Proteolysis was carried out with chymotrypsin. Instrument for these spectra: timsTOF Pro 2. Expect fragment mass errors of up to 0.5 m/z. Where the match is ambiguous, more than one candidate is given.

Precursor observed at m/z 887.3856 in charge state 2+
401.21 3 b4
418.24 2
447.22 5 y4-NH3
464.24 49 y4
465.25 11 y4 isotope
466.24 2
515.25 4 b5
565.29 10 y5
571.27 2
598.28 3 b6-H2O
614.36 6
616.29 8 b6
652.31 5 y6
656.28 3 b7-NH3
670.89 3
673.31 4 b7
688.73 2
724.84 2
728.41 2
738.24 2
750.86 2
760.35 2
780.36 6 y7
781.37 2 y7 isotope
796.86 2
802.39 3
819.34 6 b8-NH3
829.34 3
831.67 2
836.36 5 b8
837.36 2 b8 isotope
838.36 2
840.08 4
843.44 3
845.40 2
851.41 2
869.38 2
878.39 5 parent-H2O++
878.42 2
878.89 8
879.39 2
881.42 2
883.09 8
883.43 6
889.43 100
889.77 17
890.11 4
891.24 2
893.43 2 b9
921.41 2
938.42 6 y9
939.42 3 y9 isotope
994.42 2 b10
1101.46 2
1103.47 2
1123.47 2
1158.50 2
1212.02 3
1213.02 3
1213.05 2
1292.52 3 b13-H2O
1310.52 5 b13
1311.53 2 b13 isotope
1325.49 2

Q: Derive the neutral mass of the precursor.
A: 1772.757 Da [(m/z − 1.00728) × 2].

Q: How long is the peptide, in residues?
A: It has 17 residues.

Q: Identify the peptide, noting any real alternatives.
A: GQSQNTGYGTQSTPQGY [99%]